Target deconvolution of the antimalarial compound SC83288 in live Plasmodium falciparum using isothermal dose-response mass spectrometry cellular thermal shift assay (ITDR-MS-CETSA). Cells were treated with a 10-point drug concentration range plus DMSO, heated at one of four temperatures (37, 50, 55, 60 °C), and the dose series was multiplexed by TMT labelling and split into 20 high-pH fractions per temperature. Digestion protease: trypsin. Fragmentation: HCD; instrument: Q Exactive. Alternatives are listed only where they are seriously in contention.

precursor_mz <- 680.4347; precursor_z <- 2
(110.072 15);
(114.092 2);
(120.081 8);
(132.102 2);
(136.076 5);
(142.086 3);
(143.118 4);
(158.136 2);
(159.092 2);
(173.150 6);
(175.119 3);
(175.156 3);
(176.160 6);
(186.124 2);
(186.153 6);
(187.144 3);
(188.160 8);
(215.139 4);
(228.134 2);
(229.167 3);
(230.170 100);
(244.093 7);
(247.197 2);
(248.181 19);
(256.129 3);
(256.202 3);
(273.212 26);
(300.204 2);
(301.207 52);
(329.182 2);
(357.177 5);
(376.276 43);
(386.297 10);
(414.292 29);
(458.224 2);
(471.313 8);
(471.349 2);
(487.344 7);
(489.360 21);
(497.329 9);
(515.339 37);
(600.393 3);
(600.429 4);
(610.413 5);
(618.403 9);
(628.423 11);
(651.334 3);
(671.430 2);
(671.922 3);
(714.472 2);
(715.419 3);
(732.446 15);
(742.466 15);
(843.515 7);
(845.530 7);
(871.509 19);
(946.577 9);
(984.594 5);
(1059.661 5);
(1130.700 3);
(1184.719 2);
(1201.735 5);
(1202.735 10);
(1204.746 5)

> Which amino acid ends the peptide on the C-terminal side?
Lysine, i.e. K.

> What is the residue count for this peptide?
8 residues in total.

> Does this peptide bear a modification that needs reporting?
Yes, namely a TMT 6/10/11-plex tag on the N-terminus and a TMT 6/10/11-plex tag on K8.

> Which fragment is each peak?
* 376.28 = y_1
* 489.36 = y_2
* 618.40 = y_3
* 732.45 = y_4
* 845.53 = y_5
* 946.58 = y_6
* 1059.66 = y_7
* 301.21 = b_1
* 414.29 = b_2
* 515.34 = b_3
* 628.42 = b_4
* 742.47 = b_5
* 871.51 = b_6
* 984.59 = b_7
* 471.35 = y_2-H2O
* 600.39 = y_3-H2O
* 715.42 = y_4-NH3
* 497.33 = b_3-H2O
* 610.41 = b_4-H2O
* 273.21 = a_1
* 386.30 = a_2
* 487.34 = a_3
* 600.43 = a_4
* 714.47 = a_5
* 843.52 = a_6
* 671.43 = precursor-H2O^2
* 671.92 = precursor-NH3^2
* 187.14 = internal-LT-CO
* 215.14 = internal-LT
* 228.13 = internal-IN
* 244.09 = internal-NE
* 329.18 = internal-TIN
* 357.18 = internal-INE
* 458.22 = internal-TINE
* 230.17 = cleaved tag

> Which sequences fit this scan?
[TMT6plex]-ALTINEIK[TMT6plex] (prob. 99%)

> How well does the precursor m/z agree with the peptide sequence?
+0.7 ppm, based on a calculated m/z of 680.4342.

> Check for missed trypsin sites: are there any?
No missed sites.